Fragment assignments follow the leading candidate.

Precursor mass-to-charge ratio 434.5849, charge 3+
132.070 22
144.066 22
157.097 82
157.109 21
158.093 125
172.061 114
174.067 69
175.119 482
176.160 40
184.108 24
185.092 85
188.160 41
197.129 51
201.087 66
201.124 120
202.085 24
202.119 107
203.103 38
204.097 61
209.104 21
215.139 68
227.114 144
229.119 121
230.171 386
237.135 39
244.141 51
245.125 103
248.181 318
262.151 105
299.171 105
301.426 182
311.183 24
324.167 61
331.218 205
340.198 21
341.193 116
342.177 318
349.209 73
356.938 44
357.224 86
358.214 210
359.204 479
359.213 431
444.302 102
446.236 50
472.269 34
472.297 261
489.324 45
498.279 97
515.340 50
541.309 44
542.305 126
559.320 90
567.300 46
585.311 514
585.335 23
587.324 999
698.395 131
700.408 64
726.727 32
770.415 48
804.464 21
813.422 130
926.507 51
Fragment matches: {"y1 +R": 175.119, "y2 +S": 262.151, "y3 +P": 359.204, "y6++ +LSR": 358.214, "b1 +[TMT6plex]-E": 359.213, "b2 +I": 472.297, "b3 +D": 587.324, "b4 +L": 700.408, "y1-H2O": 157.109, "y1-NH3": 158.093, "y2-H2O": 244.141, "y2-NH3": 245.125, "y3-H2O": 341.193, "y3-NH3": 342.177, "y4-NH3": 498.279, "y5-NH3": 585.311, "y6-NH3": 698.395, "y6-H2O++": 349.209, "y7-NH3": 813.422, "b6-NH3": 926.507, "a1": 331.218, "a2": 444.302, "int. PS-CO": 157.097, "int. PS": 185.092, "int. LS": 201.124, "int. ID": 229.119, "int. LSR": 357.224, "whole tag": 230.171}
Ranking:
- [TMT6plex]-EIDLSRPSR (very strong)
Modified residues: a TMT 6/10/11-plex tag on the N-terminus
Chemical formula: C52[13C]4H97N16[15N]O18
Precursor error: +2.0 ppm
Protein's organism: Mus musculus
Observed mass: 1300.733 Da
Residues the ladder does not order: S5-R6

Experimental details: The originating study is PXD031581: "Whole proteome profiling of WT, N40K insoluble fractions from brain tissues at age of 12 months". Organism of origin: Mus musculus. Sample conditions: run type: fraction series; material: hippocampus; time: 12 months of age; extract: RIPA-insoluble fraction (8 M urea, 2% SDS); tmt mix: wild type and N40K transgenic; fraction: 35. Proteins were subjected to digestion with trypsin. These are HCD spectra acquired on Q Exactive HF.